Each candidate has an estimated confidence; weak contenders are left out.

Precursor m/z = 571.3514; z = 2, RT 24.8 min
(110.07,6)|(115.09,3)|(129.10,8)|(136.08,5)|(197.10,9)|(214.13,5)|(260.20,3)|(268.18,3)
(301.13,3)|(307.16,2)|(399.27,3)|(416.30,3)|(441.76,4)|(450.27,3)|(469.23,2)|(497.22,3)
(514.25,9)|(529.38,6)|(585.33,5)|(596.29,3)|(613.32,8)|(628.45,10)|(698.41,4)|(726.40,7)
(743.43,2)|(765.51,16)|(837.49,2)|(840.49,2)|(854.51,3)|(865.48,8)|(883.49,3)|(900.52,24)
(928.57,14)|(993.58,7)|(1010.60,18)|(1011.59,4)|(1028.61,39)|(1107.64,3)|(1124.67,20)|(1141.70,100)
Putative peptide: GRYHVIRKL
Assignment confidence: 99%
Mods: none | Calculated monoisotopic mass: 1140.6880 Da | Precursor mass error: +0.2 ppm | Intensity explained: 68% | Bond coverage: 7 of 8 | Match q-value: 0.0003 | Residues whose order the peaks leave open: G1-R2
Fragment ions:
(110.07,6) = Imm-H|(115.09,3) = unknown|(129.10,8) = unknown|(136.08,5) = Imm-Y|(197.10,9) = b2-NH3|(214.13,5) = b2|(260.20,3) = y2|(268.18,3) = unknown
(301.13,3) = unknown|(307.16,2) = b5 2+|(399.27,3) = y3-NH3|(416.30,3) = y3|(441.76,4) = b7 2+|(450.27,3) = unknown|(469.23,2) = unknown|(497.22,3) = b4-NH3
(514.25,9) = b4|(529.38,6) = y4|(585.33,5) = a5|(596.29,3) = b5-NH3|(613.32,8) = b5|(628.45,10) = y5|(698.41,4) = a6|(726.40,7) = b6
(743.43,2) = unknown|(765.51,16) = y6|(837.49,2) = unknown|(840.49,2) = unknown|(854.51,3) = unknown|(865.48,8) = b7-NH3|(883.49,3) = unknown|(900.52,24) = unknown
(928.57,14) = y7|(993.58,7) = b8-NH3|(1010.60,18) = b8|(1011.59,4) = unknown|(1028.61,39) = unknown|(1107.64,3) = unknown|(1124.67,20) = unknown|(1141.70,100) = parent

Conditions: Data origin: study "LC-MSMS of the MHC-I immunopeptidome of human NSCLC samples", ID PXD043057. Organism: Homo sapiens. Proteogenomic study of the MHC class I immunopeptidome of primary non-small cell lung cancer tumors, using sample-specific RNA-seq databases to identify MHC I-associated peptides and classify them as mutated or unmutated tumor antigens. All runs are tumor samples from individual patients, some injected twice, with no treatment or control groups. Sample conditions: material: lung tumor tissue; clinical group: non-small cell lung carcinoma; extract: MHC class I immunoprecipitation (W6/32), eluted peptides. Enzyme field: none; sample not digested. Instrument | orbitrap.